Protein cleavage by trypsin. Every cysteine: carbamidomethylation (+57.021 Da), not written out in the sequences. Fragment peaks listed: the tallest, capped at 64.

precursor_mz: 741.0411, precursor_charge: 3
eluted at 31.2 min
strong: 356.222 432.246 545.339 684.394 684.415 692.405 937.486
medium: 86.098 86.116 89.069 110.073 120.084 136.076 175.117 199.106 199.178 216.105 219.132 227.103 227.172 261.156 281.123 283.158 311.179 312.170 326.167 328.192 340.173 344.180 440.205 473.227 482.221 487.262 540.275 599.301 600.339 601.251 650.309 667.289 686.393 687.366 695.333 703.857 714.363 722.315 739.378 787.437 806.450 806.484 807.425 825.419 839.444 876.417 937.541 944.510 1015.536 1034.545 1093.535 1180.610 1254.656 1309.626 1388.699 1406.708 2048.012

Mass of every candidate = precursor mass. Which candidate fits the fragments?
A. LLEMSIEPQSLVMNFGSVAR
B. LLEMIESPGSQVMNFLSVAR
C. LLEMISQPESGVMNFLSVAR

LLEMISQPESGVMNFLSVAR (C).

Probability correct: 99%
Fragment annotation:
- y1, 175.117
- y5, 545.339
- y6, 692.405
- y7, 806.450
- y8, 937.486
- y11, 1180.610
- y13, 1406.708
- y13^2, 703.857
- b2, 227.172
- b3, 356.222
- b4, 487.262
- b5, 600.339
- b6, 687.366
- y3-17, 328.192
- y13-18, 1388.699
- y13-17^2, 695.333
- a2, 199.178
- imm L/I, 86.098
- imm F, 120.084